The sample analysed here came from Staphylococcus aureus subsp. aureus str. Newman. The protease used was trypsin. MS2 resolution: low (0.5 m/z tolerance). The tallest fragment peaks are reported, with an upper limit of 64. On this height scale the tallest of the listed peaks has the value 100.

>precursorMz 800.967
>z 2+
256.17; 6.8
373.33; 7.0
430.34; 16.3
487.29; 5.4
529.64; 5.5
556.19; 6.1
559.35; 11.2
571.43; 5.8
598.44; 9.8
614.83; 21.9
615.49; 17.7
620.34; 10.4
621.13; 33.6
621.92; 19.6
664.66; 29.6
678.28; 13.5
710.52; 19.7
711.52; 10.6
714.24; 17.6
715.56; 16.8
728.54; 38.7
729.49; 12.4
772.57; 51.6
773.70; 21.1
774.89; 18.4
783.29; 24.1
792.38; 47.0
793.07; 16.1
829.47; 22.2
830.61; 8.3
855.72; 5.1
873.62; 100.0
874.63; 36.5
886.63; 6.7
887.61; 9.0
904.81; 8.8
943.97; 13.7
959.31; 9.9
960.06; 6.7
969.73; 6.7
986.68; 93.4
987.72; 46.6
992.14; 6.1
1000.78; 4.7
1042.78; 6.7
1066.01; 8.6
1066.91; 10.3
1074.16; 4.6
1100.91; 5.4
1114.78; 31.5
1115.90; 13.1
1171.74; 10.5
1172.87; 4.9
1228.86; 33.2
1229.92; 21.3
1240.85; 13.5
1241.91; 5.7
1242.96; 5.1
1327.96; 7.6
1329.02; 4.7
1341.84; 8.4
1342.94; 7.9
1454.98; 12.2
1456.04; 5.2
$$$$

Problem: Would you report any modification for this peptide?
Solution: No.

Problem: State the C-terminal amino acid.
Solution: Lysine, symbol K.

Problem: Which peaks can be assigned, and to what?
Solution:
- y9, 873.62
- y10, 986.68
- y8, 772.57
- precursor-H2O^2, 792.38
- y10 13C, 987.72
- b7, 728.54
- y9 13C, 874.63
- y12, 1228.86
- y11, 1114.78
- y13^2, 664.66
- b8, 829.47
- y12^2 or b13^2, 614.83
- y12 13C, 1229.92
- y8 13C, 773.70
- b7-H2O, 710.52
- b6, 615.49
- y14^2, 714.24
- y7, 715.56
- y4, 430.34
- y11 13C, 1115.90
- b7 13C, 729.49
- b15, 1454.98
- y5, 559.35
- b12, 1171.74
- b6-NH3, 598.44
- b14, 1341.84
- b8 13C, 830.61
- b14 13C, 1342.94
- y13, 1327.96
- b3-H2O, 256.17
- b11, 1042.78
- b9, 886.63
- y10-NH3, 969.73
- b5, 487.29
- b15 13C, 1456.04
- y9-H2O, 855.72
- b12 13C, 1172.87
- y13 13C, 1329.02

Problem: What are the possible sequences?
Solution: SSVVNKLTGGVEGLLK - 0.99

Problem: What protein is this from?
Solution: Dihydrolipoyl dehydrogenase (pdhD, P0A0E8), residues 93 to 108; it is shared, with other genes numbering 2.

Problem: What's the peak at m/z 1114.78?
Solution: Assignment for m/z 1114.78: y11, i.e. the last 11 residues (KLTGGVEGLLK), charge 1+.